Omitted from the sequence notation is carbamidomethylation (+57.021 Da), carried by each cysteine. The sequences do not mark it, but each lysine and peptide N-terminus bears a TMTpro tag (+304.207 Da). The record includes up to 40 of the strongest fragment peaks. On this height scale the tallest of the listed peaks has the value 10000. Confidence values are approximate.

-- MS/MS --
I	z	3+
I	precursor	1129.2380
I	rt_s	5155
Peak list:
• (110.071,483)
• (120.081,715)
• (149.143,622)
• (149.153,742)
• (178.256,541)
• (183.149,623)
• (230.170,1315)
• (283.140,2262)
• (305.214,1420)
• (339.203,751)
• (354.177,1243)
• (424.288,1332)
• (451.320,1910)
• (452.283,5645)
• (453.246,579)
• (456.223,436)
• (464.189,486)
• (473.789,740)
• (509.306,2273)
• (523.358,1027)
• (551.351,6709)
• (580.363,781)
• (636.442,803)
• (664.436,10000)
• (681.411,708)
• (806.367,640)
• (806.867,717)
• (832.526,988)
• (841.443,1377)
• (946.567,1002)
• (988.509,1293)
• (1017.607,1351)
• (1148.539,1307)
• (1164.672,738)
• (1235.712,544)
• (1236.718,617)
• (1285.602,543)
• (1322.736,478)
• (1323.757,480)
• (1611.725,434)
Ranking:
1) FVLPANAFASPLQNPDNHCFCTEK (prob. 0.99)
Molecular formula: C139[13C]14H231N35[15N]4O43S2
Calculated monoisotopic mass: 3384.6880 Da
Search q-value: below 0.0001
Species: Mus musculus
Order not fixed by the main ion series: P4-A5, P11-N14, P15-N17
Interpreted peaks:
- 110.071: imm H
- 120.081: imm F
- 283.140: internal-PAN
- 305.214: cleaved tag
- 339.203: internal-PLQ
- 354.177: internal-PANA
- 424.288: a1+
- 451.320: y1+
- 452.283: b1+
- 453.246: internal-PLQN
- 464.189: internal-PDNH
- 523.358: a2+
- 551.351: b2+
- 580.363: y2+
- 636.442: a3+
- 664.436: b3+
- 681.411: y3+
- 806.367: y10++
- 806.867: y10++ isotope
- 832.526: b5+
- 841.443: y4+
- 946.567: b6+
- 988.509: y5+
- 1017.607: b7+
- 1148.539: y6+
- 1164.672: b8+
- 1235.712: b9+
- 1236.718: b9+ isotope
- 1285.602: y7+
- 1322.736: b10+
- 1611.725: y10+

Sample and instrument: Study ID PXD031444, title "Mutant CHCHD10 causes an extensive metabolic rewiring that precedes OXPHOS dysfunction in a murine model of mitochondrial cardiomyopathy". Sample from Mus musculus. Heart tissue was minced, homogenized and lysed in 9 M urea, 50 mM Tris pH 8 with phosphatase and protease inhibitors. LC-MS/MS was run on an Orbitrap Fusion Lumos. Recorded for this sample: material: heart. Protein digestion was performed with trypsin. Setup: Orbitrap Fusion Lumos, HCD.